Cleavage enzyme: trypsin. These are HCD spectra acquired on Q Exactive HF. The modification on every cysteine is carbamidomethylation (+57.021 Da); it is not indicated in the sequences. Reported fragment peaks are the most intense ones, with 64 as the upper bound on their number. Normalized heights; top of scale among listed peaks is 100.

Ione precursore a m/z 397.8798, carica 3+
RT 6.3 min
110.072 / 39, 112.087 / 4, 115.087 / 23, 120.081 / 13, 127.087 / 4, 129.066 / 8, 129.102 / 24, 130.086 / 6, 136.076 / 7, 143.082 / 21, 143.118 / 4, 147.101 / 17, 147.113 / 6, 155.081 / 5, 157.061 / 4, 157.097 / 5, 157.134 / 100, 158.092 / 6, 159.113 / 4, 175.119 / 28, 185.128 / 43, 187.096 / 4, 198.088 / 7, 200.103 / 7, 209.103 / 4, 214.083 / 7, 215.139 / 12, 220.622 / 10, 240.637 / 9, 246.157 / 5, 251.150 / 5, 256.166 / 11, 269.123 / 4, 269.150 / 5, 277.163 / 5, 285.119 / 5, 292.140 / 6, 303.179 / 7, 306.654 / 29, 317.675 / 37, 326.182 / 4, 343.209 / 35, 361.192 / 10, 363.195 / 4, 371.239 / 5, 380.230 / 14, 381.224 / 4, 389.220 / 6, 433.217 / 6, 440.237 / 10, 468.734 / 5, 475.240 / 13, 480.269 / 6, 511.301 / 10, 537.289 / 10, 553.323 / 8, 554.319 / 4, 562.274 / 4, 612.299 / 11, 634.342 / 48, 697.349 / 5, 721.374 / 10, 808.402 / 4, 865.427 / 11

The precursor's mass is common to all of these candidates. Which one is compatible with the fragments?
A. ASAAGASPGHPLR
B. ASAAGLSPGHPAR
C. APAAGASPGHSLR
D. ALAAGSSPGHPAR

ALAAGSSPGHPAR (D).

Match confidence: 99%
Peaks accounted for:
- 175.12: y1 +R
- 246.16: y2 +A
- 343.21: y3 +P
- 480.27: y4 +H
- 240.64: y4++
- 537.29: y5 +G
- 269.15: y5++
- 634.34: y6 +P
- 317.68: y6++
- 721.37: y7 +S
- 361.19: y7++
- 808.40: y8 +S
- 865.43: y9 +G
- 433.22: y9++
- 468.73: y10++ +A
- 185.13: b2 +AL
- 256.17: b3 +A
- 158.09: y1-NH3
- 326.18: y3-NH3
- 157.13: a2
- 115.09: int. AA-CO
- 127.09: int. PG-CO
- 129.07: int. AG
- 143.08: int. AA
- 155.08: int. PG
- 200.10: int. AAG
- 292.14: int. PGH
- 110.07: immonium H
- 112.09: immonium R-NH3